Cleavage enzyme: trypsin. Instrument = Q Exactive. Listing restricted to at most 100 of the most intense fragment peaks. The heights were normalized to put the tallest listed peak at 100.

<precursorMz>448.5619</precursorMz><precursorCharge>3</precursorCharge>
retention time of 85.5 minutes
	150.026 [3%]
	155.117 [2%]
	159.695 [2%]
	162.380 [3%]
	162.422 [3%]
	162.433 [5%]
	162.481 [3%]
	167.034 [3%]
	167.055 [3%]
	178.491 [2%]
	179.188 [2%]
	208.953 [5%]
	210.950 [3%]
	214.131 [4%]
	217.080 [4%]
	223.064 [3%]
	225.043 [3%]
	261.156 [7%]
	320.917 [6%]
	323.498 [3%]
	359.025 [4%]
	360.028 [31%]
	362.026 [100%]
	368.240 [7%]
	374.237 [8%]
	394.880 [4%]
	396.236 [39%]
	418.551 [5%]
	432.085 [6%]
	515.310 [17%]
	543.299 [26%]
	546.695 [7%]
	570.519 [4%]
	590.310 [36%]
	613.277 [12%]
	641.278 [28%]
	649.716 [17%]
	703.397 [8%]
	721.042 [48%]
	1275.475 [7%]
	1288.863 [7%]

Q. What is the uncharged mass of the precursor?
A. First m/z − 1.00728, then × 3: 1342.664 Da.

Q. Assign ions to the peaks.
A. 261.16 y2 | 374.24 y3 | 590.31 y5 | 703.40 y6 | 214.13 b2 | 641.28 b5 | 396.24 b4-98 | 543.30 b5-98

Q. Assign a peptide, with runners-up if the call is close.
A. RGS[Phospho]LFLSELNK [secure]

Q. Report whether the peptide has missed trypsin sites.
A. The number of missed sites is 1: after R1.

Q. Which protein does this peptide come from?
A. Secretogranin-2-like (LOC113046217, A0A6P6JSW2, Carassius auratus), residues 455 to 465; number of other genes with the same peptide: 1.